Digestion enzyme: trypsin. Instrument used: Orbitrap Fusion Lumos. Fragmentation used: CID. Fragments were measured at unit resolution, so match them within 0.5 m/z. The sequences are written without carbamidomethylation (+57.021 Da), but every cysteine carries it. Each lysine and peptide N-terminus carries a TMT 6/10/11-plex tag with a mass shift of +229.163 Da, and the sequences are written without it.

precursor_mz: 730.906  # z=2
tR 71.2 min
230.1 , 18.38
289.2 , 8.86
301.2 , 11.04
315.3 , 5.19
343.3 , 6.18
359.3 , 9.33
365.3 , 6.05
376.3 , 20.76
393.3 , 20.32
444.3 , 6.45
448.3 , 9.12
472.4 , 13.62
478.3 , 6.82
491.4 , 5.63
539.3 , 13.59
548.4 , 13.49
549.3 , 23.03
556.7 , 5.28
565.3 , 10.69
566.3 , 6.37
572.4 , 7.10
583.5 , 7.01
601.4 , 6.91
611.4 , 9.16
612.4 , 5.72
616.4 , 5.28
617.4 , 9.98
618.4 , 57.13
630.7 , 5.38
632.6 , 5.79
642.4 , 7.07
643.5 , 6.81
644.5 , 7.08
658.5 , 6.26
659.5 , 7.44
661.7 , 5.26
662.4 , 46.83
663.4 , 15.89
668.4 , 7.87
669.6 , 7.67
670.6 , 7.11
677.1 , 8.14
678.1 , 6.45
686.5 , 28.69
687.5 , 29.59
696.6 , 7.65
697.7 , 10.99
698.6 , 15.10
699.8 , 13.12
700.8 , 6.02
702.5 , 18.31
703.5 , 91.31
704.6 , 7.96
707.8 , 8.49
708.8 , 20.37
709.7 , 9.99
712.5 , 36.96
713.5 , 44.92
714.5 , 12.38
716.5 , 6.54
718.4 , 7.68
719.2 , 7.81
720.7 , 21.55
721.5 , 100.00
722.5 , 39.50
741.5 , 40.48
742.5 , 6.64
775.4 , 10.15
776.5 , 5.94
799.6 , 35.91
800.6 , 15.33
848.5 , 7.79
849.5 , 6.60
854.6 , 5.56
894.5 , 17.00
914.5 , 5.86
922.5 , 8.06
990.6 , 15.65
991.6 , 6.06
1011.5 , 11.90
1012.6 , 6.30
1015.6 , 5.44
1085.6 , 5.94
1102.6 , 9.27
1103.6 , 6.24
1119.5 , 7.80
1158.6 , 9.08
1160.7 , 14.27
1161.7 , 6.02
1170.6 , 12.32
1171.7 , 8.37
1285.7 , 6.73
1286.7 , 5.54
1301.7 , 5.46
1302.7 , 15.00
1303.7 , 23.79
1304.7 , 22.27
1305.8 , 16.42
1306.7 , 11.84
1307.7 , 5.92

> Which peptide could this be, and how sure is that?
ESTDIFYK, secure

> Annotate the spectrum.
376.3	y1
539.3	y2
686.5	y3
799.6	y4
914.5	y5
1015.6	y6
1102.6	y7
359.3	b1
662.4	b4
775.4	b5
922.5	b6
668.4	y3-18
721.5	precursor-18(2+)
663.4	b4 isotope
776.5	b5 isotope
800.6	y4 isotope
1103.6	y7 isotope

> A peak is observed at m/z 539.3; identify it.
The m/z 539.3 peak is y2, meaning the last 2 residues (YK), charge 1+.